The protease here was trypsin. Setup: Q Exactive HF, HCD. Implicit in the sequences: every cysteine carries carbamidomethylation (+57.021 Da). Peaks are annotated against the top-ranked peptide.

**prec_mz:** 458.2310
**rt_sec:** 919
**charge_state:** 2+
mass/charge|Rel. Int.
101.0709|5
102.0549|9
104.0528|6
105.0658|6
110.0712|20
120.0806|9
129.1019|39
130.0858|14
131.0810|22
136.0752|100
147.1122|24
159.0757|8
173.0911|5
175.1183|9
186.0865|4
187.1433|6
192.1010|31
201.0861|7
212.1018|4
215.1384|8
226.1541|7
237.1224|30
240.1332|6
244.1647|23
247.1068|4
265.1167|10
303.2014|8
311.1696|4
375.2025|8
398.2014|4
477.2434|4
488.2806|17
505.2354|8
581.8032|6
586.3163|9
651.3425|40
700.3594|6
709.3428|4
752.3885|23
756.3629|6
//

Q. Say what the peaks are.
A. 147.1122: y1, 303.2014: y3, 488.2806: y5, 651.3425: y6, 752.3885: y7, 265.1167: b2, 129.1019: y1-18, 130.0858: y1-17, 247.1068: b2-18, 237.1224: a2, 186.0865: internal-GQ, 101.0709: imm. Q, 136.0752: imm. Y

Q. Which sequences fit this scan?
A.
  YTYGQGVK	99%

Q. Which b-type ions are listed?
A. b2.

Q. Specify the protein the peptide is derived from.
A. CD109 antigen (LOC116299474, A0A6P8I7L3, Actinia tenebrosa), residues 250 to 257.